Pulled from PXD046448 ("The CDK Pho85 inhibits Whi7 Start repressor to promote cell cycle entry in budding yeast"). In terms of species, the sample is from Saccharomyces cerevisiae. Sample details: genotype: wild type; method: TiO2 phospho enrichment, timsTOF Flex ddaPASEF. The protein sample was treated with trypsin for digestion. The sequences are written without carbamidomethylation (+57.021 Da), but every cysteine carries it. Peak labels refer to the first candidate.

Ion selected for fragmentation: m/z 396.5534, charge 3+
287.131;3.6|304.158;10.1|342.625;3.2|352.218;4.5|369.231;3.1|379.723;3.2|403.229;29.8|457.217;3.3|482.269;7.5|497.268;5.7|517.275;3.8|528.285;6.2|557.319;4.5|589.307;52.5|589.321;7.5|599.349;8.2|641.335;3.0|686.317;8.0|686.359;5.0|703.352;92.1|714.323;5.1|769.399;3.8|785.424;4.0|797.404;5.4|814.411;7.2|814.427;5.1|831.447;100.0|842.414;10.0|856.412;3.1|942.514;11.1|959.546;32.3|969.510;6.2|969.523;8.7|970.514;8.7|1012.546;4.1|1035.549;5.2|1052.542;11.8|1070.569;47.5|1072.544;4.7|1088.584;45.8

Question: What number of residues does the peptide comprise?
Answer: Length: 9 residues.

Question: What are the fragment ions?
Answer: 304.158 y2 +ER; 403.229 y3 +V; 589.307 y4 +W; 703.352 y5 +N; 831.447 y6 +K; 959.546 y7 +K; 1088.584 y8 +E; 599.349 b5; 785.424 b6 +W; 287.131 y2-NH3; 686.317 y5-NH3; 814.427 y6-NH3; 942.514 y7-NH3; 1070.569 y8-H2O; 557.319 internal KKNW

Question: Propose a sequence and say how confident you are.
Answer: VEKKNWVER
ID confidence: 99%